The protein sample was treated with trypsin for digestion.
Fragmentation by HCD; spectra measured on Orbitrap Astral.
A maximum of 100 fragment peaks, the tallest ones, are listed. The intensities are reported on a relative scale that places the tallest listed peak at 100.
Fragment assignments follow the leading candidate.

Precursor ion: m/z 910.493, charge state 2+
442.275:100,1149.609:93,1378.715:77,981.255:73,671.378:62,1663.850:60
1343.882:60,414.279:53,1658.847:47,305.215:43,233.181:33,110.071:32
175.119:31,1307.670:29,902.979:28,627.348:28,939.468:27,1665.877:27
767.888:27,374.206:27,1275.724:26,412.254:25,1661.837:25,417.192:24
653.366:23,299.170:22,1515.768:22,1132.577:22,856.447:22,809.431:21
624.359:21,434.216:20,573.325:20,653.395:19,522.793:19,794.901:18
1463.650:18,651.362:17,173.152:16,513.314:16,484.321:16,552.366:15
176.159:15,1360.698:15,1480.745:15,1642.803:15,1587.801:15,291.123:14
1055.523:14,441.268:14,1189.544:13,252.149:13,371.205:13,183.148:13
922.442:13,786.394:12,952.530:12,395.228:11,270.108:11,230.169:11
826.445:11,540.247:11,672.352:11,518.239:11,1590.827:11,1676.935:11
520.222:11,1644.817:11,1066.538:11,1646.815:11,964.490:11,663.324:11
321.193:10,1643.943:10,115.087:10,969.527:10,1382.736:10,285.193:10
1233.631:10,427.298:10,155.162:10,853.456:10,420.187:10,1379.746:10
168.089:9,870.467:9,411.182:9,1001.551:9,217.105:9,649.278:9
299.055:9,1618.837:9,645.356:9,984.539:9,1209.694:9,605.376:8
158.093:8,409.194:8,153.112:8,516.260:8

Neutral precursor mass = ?
1818.971 Da = 2 × (m/z − 1.00728).

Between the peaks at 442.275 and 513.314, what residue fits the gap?
The peaks are 71.039 apart, matching alanine (A) with residue mass 71.037.

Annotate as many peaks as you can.
y1 +R: 175.119
y4 +AGM: 434.216
y7 +GAT: 663.324
y9 +YL: 939.468
y11 +PL: 1149.609
y13 +GT: 1307.670
y14 +A: 1378.715
b1 +[TMTpro]-H: 442.275
b2 +A: 513.314
b4 +GT: 671.378
b7++ +PLY: 522.793
y1-NH3: 158.093
y4-NH3: 417.192
y5-NH3: 518.239
y9-NH3: 922.442
y11-NH3: 1132.577
y12-NH3: 1233.631
y14-H2O: 1360.698
b4-H2O: 653.366
a1: 414.279
int PLY: 374.206
H immonium: 110.071
cleaved tag: 305.215

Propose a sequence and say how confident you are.
#1 [TMTpro]-HAGTPLYLGATAGMR	0.99

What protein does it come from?
Ectonucleoside triphosphate diphosphohydrolase 2 (ENTPD2, Q9Y5L3), residues 112 to 126.

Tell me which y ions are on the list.
y1, y4, y7, y9, y11, y13 and y14.